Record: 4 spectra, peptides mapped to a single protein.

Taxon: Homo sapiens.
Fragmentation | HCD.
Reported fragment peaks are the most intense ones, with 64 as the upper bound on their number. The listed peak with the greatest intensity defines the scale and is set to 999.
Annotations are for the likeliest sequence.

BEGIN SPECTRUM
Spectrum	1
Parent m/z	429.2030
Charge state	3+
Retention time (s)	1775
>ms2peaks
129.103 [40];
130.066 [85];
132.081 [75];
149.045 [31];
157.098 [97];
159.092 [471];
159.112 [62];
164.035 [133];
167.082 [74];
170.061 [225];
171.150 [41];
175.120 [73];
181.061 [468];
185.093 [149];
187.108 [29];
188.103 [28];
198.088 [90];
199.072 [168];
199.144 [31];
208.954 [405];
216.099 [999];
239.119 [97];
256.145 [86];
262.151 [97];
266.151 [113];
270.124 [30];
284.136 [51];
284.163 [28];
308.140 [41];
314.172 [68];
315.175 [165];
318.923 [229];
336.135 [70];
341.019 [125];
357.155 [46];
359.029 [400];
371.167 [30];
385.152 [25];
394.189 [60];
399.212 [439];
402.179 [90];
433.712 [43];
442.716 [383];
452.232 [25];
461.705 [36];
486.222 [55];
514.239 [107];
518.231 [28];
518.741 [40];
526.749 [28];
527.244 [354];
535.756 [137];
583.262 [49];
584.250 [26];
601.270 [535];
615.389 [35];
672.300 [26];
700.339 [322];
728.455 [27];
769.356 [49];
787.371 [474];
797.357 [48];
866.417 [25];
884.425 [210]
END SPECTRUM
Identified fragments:
175.120 y1
262.151 y2
399.212 y3
514.239 y4
601.270 y5
700.339 y6
787.371 y7
394.189 y7^2
884.425 y8
442.716 y8^2
535.756 y9^2
216.099 b2
402.179 b3
583.262 y5-H2O
584.250 y5-NH3
769.356 y7-H2O
866.417 y8-H2O
433.712 y8-H2O^2
526.749 y9-H2O^2
527.244 y9-NH3^2
198.088 b2-H2O
199.072 b2-NH3
385.152 b3-NH3
188.103 a2
157.098 internal PS-CO
159.112 internal SV-CO
167.082 internal PS-H2O
185.093 internal PS
187.108 internal SV
266.151 internal PSV-H2O
284.163 internal PSV
486.222 internal PSVSD
159.092 immonium W
Proposed peptide: SQWPSVSDHSR
Probability correct: 0.99

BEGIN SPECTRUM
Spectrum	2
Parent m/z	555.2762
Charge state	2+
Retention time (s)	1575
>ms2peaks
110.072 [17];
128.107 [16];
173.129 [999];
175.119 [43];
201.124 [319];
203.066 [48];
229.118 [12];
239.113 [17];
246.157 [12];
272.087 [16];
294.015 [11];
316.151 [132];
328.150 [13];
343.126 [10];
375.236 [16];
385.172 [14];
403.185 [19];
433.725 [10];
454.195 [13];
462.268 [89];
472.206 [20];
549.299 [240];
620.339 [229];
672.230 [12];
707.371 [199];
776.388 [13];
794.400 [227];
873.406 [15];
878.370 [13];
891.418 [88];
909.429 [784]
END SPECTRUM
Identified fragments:
175.119 y1
375.236 y3
462.268 y4
549.299 y5
620.339 y6
707.371 y7
794.400 y8
909.429 y9
201.124 b2
316.151 b3
403.185 b4
776.388 y8-H2O
891.418 y9-H2O
385.172 b4-H2O
472.206 b5-H2O
173.129 a2
203.066 internal DS
229.118 internal ID
Proposed peptide: SIDSSASSSLR
Probability correct: 0.99

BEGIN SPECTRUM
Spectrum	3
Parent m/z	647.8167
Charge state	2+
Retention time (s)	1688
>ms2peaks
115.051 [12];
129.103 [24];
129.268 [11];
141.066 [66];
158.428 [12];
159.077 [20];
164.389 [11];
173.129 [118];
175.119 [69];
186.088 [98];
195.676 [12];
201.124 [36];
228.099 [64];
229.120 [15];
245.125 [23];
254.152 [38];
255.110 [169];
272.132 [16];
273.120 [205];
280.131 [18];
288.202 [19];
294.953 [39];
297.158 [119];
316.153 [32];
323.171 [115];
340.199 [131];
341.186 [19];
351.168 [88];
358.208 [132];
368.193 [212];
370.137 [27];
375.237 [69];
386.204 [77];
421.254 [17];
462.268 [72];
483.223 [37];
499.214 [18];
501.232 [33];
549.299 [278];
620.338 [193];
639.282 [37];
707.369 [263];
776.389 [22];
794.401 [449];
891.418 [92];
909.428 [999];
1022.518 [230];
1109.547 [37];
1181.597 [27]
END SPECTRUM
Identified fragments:
175.119 y1
288.202 y2
375.237 y3
462.268 y4
549.299 y5
620.338 y6
707.369 y7
794.401 y8
909.428 y9
1022.518 y10
1109.547 y11
115.051 b2
186.088 b3
273.120 b4
386.204 b5
501.232 b6
358.208 y3-NH3
776.389 y8-H2O
891.418 y9-H2O
255.110 b4-H2O
368.193 b5-H2O
483.223 b6-H2O
245.125 a4
141.066 internal AS-H2O
159.077 internal AS
173.129 internal SI-CO
201.124 internal SI
229.120 internal ID
316.153 internal SID
Proposed peptide: GGASIDSSASSSLR
Probability correct: 0.99

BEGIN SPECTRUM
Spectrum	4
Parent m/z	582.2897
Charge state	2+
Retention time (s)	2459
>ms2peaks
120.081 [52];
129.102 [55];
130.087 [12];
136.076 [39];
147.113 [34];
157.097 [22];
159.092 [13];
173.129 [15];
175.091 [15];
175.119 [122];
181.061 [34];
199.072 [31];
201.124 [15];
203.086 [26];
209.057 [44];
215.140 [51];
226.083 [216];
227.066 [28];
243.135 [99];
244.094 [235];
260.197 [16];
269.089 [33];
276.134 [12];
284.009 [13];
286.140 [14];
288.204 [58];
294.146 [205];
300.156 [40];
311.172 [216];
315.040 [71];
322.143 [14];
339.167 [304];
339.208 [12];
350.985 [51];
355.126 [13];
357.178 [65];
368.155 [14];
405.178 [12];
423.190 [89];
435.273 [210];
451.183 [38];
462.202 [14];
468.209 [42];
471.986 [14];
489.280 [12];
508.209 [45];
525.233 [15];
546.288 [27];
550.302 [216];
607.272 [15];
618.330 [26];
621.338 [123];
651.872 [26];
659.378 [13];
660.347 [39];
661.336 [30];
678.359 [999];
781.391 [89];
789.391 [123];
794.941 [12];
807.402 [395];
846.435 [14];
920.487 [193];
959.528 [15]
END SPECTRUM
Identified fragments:
175.119 y1
288.204 y2
435.273 y3
550.302 y4
621.338 y5
311.172 y5^2
678.359 y6
807.402 y7
920.487 y8
244.094 b2
357.178 b3
660.347 y6-H2O
661.336 y6-NH3
789.391 y7-H2O
226.083 b2-H2O
227.066 b2-NH3
339.167 b3-H2O
468.209 b4-H2O
525.233 b5-H2O
215.140 internal LE-CO
243.135 internal LE
300.156 internal LEG
120.081 immonium F
Proposed peptide: ENLEGADFLR
Probability correct: 0.99

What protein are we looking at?
Myogenic factor 6 (MYF6, P23409).

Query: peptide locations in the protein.
ENLEGADFLR (172-181), SQWPSVSDHSR (185-195), GGASIDSSASSSLR (204-217), SIDSSASSSLR (207-217).

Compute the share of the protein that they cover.
That is 35 of 242 residues, so 14%.